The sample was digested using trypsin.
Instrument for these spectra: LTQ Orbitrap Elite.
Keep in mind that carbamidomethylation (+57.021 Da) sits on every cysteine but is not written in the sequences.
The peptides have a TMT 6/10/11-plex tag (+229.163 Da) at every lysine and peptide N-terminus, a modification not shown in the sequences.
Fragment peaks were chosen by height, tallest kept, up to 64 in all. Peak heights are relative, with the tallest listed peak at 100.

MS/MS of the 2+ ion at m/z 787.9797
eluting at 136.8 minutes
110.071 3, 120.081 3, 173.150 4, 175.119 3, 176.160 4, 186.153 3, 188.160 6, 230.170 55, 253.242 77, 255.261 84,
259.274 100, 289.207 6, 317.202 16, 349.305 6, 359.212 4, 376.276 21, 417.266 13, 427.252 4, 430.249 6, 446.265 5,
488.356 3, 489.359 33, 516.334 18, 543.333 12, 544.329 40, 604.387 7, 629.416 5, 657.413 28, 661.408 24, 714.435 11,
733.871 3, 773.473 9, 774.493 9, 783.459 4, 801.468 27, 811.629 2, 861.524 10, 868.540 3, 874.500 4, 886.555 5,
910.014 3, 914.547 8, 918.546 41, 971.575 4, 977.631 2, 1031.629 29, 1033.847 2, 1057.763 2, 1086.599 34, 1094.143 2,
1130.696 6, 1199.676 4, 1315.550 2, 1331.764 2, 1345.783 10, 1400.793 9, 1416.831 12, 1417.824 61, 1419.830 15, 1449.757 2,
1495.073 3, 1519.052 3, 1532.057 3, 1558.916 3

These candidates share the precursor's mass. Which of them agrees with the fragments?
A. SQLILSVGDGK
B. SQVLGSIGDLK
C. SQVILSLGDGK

Answer: B, SQVLGSIGDLK. Matched b and y ion counts: 4 for A, 18 for B and 8 for C.

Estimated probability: 99%
Ions assigned:
376.276 y1 +K
489.359 y2 +L
604.387 y3 +D
661.408 y4 +G
774.493 y5 +I
861.524 y6 +S
918.546 y7 +G
1031.629 y8 +L
1130.696 y9 +V
317.202 b1 +S
544.329 b3 +QV
657.413 b4 +L
714.435 b5 +G
801.468 b6 +S
914.547 b7 +I
971.575 b8 +G
1086.599 b9 +D
1199.676 b10 +L
427.252 b2-H2O
783.459 b6-H2O
289.207 a1
417.266 a2
516.334 a3
629.416 a4
773.473 a6
886.555 a7
230.170 intact tag